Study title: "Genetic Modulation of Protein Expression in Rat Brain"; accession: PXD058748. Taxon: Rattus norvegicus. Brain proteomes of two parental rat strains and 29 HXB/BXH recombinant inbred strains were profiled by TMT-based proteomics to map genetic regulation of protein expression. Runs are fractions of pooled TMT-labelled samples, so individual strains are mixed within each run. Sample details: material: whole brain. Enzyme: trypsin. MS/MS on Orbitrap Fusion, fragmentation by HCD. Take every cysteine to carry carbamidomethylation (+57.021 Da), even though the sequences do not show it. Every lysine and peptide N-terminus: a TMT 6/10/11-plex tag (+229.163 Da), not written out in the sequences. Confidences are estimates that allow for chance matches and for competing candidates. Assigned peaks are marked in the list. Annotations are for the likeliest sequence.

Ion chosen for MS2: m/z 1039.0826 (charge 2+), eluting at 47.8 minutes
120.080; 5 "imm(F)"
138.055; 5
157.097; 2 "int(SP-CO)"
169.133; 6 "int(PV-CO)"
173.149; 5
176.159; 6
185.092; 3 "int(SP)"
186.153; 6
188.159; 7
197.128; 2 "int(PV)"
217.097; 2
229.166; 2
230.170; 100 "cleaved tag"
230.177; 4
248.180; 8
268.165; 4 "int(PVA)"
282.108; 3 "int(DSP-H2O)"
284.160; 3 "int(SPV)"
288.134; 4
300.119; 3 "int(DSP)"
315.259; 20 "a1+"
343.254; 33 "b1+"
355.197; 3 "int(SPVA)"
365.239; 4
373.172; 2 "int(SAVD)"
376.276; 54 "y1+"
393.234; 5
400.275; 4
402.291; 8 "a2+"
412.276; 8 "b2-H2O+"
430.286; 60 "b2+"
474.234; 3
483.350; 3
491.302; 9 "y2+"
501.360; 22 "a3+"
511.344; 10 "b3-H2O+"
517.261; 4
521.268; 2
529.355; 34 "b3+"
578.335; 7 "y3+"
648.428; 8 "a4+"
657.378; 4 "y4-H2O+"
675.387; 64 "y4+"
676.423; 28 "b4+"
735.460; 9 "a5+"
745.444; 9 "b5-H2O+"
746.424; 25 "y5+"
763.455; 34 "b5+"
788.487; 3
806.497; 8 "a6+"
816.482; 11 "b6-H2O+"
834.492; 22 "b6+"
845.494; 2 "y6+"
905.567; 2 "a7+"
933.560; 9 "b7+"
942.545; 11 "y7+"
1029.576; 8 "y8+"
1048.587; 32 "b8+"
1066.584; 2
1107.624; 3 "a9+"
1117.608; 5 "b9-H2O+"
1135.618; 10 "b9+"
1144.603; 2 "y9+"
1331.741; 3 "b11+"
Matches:
1) LSVFSAVDSPVAPSDK: 99%
Modified residues: only the fixed ones
Chemical formula: C88[13C]8H155N19[15N]2O29
Error: -0.1 ppm
Backbone bonds with an ion: 15 of 15
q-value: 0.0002
From protein: Presequence protease, mitochondrial (Pitrm1, A0A0G2K6D5)
Position in protein: 955-970
Species: Rattus norvegicus